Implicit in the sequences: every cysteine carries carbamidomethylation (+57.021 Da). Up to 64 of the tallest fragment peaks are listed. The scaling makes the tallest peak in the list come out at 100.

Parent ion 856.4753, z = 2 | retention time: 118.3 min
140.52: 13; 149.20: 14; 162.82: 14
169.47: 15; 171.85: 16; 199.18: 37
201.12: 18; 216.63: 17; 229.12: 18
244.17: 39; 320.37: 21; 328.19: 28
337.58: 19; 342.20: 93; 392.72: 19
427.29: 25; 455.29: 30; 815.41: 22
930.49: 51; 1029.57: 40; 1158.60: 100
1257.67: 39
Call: LLDLVEVNSSVLADPK (highly likely, 90%)
Formula: C76H130N18O26; Theoretical neutral mass: 1710.9404 Da; Explained intensity: 70%; Backbone bonds with an ion: 5 of 15; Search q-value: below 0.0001; Protein's organism: Homo sapiens
Marked peaks:
199.18: a2+
201.12: LD-CO internal
229.12: LD internal
244.17: y2+
328.19: DLV internal
342.20: b3+
427.29: a4+
455.29: b4+
930.49: y9+
1158.60: y11+
1257.67: y12+

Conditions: The biological source of the sample is Homo sapiens. Experimental condition: material: retinal pigment epithelium, organelle-enriched fraction; clinical group: no AMD (Minnesota Grading System stage 1). Proteolysis: trypsin. Instrument for these spectra: Orbitrap Fusion Lumos.